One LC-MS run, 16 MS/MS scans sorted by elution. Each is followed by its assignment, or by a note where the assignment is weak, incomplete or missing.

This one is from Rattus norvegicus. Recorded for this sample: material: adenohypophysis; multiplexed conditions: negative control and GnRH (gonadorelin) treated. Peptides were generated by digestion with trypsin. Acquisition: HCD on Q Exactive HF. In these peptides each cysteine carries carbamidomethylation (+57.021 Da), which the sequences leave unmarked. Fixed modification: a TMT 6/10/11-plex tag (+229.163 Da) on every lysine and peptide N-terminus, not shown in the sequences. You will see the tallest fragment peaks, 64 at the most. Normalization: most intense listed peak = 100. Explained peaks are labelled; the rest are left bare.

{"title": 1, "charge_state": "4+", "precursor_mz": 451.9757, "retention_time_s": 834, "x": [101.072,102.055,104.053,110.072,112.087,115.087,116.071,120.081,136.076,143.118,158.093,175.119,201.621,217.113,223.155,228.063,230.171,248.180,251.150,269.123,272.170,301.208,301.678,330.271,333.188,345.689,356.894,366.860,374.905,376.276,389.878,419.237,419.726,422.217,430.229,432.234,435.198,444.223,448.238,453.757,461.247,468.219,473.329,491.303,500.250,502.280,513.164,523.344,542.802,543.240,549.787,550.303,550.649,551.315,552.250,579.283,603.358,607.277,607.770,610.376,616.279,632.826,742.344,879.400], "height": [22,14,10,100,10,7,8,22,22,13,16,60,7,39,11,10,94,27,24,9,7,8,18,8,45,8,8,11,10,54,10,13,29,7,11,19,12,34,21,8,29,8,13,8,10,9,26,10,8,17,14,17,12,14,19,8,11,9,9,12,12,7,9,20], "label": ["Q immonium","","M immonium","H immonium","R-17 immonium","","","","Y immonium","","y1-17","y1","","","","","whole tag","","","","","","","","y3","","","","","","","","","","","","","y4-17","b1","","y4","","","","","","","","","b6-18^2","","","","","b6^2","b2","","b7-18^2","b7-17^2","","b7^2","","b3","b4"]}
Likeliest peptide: W(diox)MYHHSQLQGTR, probable, 90%
Chemical formula: C76[13C]4H118N23[15N]O22S
Share of listed intensity explained: 48%
Precursor neutral mass: 1803.874 Da

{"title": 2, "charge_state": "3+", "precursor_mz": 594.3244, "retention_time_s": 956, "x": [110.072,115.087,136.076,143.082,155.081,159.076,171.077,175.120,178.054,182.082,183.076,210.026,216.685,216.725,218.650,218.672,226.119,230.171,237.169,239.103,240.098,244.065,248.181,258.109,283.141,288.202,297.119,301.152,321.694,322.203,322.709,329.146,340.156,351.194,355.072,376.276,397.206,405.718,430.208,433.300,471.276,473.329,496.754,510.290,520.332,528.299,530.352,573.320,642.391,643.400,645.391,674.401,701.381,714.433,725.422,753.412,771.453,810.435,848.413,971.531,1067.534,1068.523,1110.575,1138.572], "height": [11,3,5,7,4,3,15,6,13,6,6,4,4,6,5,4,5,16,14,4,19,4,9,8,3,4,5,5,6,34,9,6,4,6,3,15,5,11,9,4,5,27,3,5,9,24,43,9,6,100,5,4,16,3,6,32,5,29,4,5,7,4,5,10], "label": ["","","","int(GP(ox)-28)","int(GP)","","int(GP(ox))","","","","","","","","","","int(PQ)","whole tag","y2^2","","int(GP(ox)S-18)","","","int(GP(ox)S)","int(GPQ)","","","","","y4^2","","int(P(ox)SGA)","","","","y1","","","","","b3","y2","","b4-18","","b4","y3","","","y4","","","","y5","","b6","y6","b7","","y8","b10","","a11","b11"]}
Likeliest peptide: GPSGPQGP(ox)SGAP(ox)GPK, likely, 75%
Precursor neutral mass: 1779.951 Da

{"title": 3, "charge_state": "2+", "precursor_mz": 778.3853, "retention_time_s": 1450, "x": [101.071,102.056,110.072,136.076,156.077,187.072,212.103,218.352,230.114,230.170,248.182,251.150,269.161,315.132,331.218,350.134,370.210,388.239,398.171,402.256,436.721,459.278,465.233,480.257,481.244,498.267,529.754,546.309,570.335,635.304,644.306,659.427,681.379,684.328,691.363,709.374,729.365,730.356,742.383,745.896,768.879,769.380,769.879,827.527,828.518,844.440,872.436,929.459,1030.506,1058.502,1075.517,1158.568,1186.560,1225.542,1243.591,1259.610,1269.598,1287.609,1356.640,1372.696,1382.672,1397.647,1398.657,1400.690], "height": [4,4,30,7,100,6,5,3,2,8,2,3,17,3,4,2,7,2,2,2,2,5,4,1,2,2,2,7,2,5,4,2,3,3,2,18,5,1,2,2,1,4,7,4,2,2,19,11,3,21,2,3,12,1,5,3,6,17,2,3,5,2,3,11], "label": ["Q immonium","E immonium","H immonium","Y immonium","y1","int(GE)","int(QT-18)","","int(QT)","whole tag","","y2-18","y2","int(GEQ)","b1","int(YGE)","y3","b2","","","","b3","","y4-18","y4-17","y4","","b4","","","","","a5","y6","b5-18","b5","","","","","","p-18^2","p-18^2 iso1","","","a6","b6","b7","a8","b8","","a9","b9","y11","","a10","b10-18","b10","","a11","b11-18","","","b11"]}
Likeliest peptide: TGASYYGEQTLH, confident, 99%
Chemical formula: C66[13C]4H103N16[15N]O23
Share of listed intensity explained: 86%
Precursor neutral mass: 1554.756 Da

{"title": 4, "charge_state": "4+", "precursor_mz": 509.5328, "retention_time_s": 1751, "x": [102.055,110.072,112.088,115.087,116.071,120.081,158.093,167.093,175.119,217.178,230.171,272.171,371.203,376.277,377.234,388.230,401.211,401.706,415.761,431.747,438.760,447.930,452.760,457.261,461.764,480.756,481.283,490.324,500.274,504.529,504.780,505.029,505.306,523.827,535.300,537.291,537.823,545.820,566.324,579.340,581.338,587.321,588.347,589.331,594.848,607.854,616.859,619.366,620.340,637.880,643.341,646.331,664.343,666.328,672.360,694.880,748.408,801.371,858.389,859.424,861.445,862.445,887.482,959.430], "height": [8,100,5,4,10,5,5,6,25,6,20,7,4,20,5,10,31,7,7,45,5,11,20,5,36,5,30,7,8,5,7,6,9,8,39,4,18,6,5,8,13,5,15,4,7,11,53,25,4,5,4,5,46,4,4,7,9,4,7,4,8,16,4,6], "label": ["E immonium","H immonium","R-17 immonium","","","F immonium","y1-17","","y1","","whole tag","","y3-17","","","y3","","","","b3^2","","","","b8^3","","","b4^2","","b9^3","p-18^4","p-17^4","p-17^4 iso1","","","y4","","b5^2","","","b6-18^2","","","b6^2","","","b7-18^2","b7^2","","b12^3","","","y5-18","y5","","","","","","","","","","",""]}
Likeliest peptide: CKDVLTGHEFNVR with an M+2 precursor, confident, 99%
Chemical formula: C83[13C]8H147N23[15N]2O25S
Share of listed intensity explained: 58%
Precursor neutral mass: 2034.102 Da (M+2 peak)

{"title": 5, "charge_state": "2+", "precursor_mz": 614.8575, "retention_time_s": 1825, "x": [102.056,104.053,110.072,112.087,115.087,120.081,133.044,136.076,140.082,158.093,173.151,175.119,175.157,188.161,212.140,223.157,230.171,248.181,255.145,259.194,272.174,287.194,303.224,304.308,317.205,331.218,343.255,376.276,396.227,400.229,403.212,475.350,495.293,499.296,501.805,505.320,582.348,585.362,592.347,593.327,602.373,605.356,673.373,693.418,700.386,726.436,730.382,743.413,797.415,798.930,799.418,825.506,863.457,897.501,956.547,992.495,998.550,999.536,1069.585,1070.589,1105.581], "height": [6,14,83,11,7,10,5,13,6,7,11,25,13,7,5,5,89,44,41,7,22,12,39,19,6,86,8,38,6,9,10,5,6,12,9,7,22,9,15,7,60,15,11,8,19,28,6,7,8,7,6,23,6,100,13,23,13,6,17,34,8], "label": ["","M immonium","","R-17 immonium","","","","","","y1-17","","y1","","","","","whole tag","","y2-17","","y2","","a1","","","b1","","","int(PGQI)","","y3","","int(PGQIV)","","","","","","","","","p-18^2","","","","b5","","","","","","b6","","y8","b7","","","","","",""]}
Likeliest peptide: TPGQIVMPR with an M+1 precursor, probable, 90%
Chemical formula: C51[13C]4H95N14[15N]O14S
Share of listed intensity explained: 46%
Precursor neutral mass: 1227.700 Da (M+1 peak)

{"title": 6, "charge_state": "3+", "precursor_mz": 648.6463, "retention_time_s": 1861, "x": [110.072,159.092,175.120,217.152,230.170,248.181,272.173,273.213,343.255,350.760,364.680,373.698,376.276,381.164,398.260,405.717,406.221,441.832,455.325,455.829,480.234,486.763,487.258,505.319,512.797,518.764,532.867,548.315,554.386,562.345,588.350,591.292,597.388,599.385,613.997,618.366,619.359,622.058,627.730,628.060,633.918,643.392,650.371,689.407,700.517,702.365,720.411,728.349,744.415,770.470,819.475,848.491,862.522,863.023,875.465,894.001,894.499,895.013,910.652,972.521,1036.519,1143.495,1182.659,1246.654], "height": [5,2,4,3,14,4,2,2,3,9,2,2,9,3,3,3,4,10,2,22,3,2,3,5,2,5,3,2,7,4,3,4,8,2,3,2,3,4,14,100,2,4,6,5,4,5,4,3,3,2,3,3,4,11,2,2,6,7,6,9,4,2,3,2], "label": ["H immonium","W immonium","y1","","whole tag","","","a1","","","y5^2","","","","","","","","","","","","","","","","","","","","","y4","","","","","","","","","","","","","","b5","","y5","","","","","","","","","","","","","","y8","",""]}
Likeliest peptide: ADATNVNN(deam)WHWTER, unlikely, 25%; alternatively ADATNVN(deam)NWHWTER, unlikely, 25%
Same sequence; the site is what is uncertain.
Precursor neutral mass: 1942.917 Da

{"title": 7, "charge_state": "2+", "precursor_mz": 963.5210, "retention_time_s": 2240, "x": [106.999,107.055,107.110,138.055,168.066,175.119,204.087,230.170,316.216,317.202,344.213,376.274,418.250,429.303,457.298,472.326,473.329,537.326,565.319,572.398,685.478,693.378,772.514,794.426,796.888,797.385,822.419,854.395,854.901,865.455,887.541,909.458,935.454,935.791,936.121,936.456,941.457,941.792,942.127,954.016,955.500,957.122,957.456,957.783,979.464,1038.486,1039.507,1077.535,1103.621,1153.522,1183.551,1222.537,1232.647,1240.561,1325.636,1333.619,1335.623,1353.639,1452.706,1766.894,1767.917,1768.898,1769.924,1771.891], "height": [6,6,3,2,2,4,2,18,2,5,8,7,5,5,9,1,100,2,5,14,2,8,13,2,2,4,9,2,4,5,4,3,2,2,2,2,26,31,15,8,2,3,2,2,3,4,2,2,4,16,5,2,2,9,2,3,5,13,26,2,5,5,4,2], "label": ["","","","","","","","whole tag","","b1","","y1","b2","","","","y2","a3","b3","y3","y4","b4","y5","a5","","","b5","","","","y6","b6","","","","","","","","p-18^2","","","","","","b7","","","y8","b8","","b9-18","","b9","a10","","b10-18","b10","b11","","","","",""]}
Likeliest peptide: STFQESEDSIVPK with an M+1 precursor, confident, 99%
Chemical formula: C79[13C]8H139N17[15N]2O29
Share of listed intensity explained: 60%
Precursor neutral mass: 1925.027 Da (M+1 peak)

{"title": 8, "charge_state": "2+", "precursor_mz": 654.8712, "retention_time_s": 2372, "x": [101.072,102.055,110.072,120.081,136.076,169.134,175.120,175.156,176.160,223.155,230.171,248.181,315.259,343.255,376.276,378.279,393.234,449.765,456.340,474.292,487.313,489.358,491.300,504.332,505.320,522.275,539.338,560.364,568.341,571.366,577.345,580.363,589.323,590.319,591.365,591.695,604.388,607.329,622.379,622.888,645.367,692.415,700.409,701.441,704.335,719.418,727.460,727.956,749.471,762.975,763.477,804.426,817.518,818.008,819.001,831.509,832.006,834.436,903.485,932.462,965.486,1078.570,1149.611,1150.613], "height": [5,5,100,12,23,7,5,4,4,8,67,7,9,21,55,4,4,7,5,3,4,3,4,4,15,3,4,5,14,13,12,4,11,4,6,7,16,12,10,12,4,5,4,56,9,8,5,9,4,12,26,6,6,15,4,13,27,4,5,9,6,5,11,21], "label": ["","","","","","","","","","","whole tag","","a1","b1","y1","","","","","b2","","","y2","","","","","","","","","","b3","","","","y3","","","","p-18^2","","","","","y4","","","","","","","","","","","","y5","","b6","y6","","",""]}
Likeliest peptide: LMDDLDK with an M+1 precursor, possible, 50%; alternatively LMDDIDK with an M+1 precursor, possible, 50%
These differ only by I and L, which have the same mass.
Precursor neutral mass: 1307.728 Da (M+1 peak)

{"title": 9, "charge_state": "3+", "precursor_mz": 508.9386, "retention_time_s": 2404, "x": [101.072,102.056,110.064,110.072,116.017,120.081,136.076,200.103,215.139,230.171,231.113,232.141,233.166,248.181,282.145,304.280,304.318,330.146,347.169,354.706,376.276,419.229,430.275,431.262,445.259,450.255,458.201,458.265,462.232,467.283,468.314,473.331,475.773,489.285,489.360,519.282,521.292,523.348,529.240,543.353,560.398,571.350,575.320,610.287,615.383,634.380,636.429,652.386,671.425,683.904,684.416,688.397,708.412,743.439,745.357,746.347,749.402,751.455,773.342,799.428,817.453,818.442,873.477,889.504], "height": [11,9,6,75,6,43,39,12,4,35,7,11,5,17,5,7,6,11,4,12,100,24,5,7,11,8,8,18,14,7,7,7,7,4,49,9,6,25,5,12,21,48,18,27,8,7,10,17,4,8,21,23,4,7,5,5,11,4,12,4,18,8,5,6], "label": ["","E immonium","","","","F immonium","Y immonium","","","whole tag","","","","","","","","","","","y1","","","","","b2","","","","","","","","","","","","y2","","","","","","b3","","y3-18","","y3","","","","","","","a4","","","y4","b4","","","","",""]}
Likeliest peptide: GYCYVEFK with an M+1 precursor, confident, 99%
Chemical formula: C66[13C]8H108N12[15N]2O18S
Share of listed intensity explained: 34%
Precursor neutral mass: 1523.794 Da (M+1 peak)

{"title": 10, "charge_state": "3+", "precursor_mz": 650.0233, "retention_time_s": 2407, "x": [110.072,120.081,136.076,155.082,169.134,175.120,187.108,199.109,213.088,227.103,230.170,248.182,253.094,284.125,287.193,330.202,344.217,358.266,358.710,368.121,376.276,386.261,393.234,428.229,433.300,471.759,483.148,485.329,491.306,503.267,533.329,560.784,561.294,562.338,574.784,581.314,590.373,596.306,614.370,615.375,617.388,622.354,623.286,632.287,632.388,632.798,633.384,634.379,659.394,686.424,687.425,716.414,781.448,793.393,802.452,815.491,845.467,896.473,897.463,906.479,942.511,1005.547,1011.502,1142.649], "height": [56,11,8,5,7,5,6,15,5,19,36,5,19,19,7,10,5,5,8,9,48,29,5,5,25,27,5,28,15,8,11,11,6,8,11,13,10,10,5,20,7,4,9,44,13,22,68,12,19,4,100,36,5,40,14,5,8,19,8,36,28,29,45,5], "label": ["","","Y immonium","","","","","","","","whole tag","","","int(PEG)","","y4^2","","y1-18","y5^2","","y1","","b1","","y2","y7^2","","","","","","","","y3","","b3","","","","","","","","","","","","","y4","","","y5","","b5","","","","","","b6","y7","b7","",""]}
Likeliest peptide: YSTPDLVPEGPEGK with an M+1 precursor, confident, 99%
Chemical formula: C82[13C]8H141N17[15N]2O28
Share of listed intensity explained: 35%
Precursor neutral mass: 1947.048 Da (M+1 peak)

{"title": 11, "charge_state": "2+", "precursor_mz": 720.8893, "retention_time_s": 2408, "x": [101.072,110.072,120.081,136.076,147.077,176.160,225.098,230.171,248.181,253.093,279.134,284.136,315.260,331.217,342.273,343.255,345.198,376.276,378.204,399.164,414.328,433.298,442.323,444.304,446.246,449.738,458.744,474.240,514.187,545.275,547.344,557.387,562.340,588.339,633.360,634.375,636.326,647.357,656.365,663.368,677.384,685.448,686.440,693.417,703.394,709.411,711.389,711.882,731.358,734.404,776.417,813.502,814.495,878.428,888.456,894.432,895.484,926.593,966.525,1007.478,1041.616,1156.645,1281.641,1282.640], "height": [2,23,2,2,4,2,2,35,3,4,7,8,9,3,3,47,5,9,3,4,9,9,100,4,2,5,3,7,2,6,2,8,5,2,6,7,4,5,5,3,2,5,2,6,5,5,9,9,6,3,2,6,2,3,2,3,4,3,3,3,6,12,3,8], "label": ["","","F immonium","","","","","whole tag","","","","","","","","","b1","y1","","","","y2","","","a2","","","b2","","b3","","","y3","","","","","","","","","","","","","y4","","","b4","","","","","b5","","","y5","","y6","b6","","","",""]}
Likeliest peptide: DEAWFEGK with an M+1 precursor, probable, 90%
Chemical formula: C61[13C]8H100N12[15N]2O19
Share of listed intensity explained: 22%
Precursor neutral mass: 1439.764 Da (M+1 peak)

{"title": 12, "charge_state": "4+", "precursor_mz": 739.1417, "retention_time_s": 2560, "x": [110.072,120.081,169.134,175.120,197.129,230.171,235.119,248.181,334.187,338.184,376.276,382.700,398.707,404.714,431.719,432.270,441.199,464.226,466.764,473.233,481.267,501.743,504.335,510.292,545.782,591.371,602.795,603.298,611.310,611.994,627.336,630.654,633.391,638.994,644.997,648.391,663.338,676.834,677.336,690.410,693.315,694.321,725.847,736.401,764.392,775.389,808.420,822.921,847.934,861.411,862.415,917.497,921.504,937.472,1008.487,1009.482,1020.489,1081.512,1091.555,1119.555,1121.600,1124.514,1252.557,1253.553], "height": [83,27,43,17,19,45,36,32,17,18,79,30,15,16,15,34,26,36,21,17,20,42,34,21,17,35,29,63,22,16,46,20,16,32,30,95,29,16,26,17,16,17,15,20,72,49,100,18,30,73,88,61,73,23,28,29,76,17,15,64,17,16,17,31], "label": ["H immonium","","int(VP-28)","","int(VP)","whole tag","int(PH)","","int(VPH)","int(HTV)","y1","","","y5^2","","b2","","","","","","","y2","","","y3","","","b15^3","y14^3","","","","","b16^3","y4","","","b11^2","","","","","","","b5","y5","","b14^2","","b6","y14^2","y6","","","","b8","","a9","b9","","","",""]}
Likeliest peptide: TTPMDSTGVPHVLEHTVLCGSQK with an M+1 precursor, confident, 99%
Chemical formula: C121[13C]8H212N32[15N]2O40S2
Share of listed intensity explained: 54%
Precursor neutral mass: 2952.538 Da (M+1 peak)

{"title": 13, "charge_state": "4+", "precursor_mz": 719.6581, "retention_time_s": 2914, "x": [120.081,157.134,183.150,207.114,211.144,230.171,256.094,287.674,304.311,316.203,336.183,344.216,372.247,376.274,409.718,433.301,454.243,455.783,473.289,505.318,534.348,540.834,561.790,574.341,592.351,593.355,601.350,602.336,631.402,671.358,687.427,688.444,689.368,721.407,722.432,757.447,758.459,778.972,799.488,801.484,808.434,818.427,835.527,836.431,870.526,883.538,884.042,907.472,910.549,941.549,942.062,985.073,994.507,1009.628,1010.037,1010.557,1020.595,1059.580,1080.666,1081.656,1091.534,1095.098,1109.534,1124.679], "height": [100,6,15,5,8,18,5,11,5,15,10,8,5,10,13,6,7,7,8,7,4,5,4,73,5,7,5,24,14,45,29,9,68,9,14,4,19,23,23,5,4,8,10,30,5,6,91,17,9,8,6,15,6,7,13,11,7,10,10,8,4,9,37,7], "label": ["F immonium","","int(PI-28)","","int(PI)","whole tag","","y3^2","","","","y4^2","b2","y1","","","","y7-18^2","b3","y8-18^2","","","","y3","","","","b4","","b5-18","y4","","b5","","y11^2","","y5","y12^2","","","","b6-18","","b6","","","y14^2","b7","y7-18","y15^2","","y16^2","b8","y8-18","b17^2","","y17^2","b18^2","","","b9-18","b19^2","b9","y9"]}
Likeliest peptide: AATESFASDPILYRPVAVALDT(-h2o)K, possible, 60%; alternatively AATESFASDPILYRPVAVALD(-h2o)TK, unlikely, 30%
Same sequence; the site is what is uncertain.
Precursor neutral mass: 2874.603 Da

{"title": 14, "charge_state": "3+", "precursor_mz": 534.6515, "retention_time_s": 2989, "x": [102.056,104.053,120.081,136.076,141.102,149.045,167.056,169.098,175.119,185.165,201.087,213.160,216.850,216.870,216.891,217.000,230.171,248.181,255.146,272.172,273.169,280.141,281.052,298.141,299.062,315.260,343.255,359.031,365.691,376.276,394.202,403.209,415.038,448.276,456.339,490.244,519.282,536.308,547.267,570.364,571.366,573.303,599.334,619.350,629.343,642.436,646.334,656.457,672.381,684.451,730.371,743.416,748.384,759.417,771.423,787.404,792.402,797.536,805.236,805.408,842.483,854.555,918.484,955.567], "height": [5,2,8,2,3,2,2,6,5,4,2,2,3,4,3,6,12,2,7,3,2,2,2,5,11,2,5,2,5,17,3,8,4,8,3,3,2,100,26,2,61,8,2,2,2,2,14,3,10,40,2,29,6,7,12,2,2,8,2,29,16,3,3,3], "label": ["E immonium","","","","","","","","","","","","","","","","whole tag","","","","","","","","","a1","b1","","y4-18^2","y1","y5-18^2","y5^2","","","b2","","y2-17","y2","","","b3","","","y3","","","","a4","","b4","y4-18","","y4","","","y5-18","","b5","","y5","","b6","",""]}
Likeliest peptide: ILDILGET(-h2o)CK, likely, 80%; alternatively ILDILGE(-h2o)TCK, unlikely, 10%
Same sequence; the site is what is uncertain.
Precursor neutral mass: 1600.933 Da

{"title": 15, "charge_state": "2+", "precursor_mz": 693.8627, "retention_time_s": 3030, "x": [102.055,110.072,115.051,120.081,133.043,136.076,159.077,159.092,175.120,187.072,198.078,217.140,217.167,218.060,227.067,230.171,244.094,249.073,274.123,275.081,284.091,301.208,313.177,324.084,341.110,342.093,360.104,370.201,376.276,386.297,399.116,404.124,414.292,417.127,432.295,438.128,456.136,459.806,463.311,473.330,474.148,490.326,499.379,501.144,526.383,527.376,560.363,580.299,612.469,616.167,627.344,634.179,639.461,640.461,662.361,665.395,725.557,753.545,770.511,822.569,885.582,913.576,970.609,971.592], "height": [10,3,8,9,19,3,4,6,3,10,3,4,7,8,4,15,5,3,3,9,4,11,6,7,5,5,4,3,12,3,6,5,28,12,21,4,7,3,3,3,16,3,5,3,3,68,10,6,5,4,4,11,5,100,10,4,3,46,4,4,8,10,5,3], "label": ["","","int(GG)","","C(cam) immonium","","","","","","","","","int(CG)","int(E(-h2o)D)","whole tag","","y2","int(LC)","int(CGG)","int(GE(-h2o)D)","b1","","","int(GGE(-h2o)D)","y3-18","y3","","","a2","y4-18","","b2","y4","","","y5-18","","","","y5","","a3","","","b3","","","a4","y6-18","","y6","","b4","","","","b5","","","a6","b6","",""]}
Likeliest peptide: ALLLLCGGE(-h2o)DD, likely, 70%; alternatively ALLLLCGGED(-h2o)D, unlikely, 15%
Same sequence; the site is what is uncertain.
Precursor neutral mass: 1385.711 Da

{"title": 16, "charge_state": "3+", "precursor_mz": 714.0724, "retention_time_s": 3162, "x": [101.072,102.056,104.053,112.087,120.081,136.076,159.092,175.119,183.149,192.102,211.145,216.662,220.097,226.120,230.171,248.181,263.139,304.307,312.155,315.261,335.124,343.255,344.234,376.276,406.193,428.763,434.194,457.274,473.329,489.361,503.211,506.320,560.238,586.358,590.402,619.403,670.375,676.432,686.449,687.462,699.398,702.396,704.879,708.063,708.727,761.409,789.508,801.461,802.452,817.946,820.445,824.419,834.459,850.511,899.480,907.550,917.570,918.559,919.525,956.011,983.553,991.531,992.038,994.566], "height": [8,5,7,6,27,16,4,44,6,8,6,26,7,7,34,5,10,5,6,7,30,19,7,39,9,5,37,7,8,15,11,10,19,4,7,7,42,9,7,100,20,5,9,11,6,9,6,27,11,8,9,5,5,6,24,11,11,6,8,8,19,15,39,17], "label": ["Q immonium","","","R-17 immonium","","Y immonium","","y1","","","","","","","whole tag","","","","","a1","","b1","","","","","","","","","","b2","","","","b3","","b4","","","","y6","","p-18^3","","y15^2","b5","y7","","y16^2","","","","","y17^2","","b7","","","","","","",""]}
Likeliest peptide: LYIGLAGLATDVQTVAQR, carrying a sodium ion in place of a proton (+21.982 Da) at an undetermined site, probable, 90%
Precursor neutral mass: 2139.195 Da